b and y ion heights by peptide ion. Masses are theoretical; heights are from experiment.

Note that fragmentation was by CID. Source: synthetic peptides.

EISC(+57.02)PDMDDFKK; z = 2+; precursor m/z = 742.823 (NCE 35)
	243.134:2.00 b2
	275.208:2.00 y2
	330.166:1.00 b3
	422.276:8.00 y3
	490.197:4.00 b4
	498.229:7.00 y8(2+)
	537.303:10.00 y4
	578.244:16.00 y9(2+)
	621.760:50.00 y10(2+)
	652.330:7.00 y5
	669.771:2.00 b11(2+)
	678.302:14.00 y11(2+)
	702.276:6.00 b6
	783.371:24.00 y6
	833.317:1.00 b7
	898.398:4.00 y7
	948.344:3.00 b8
	995.450:100.00 y8
	1063.371:4.00 b9
	1155.481:8.00 y9
	1210.439:2.00 b10
	1242.513:20.00 y10
	1338.534:4.00 b11

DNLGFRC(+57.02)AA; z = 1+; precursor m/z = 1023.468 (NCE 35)
	703.352:5.00 b6
	794.398:3.00 y7
	863.383:2.00 b7
	908.441:100.00 y8
	934.420:5.00 b8

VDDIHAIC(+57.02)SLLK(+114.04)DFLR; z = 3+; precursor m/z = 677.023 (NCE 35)
	215.103:2.00 b2
	288.203:7.00 y2
	330.130:12.00 b3
	382.701:1.00 b7(2+)
	396.722:21.00 y5(2+)
	435.271:30.00 y3
	443.214:3.00 b4
	453.264:42.99 y6(2+)
	462.716:2.00 b8(2+)
	506.232:10.00 b9(2+)
	509.806:10.00 y7(2+)
	550.298:83.01 y4
	553.322:13.00 y8(2+)
	562.774:12.00 b10(2+)
	580.273:11.00 b5
	619.316:6.00 b11(2+)
	633.337:29.00 y9(2+)
	651.310:13.00 b6
	689.879:4.00 y10(2+)
	725.398:12.00 y11(2+)
	740.385:16.00 b12(2+)
	764.394:22.00 b7
	792.436:100.00 y5
	793.927:71.00 y12(2+)
	797.898:12.00 b13(2+)
	850.469:8.00 y13(2+)
	871.433:6.00 b14(2+)
	905.520:64.01 y6
	907.983:14.00 y14(2+)
	924.424:9.00 b8
	927.975:11.00 b15(2+)
	965.496:8.00 y15(2+)
	1011.456:15.00 b9
	1018.604:6.00 y7
	1105.636:7.00 y8
	1124.541:23.00 b10
	1237.625:18.01 b11
	1265.667:3.00 y9
	1378.751:1.00 y10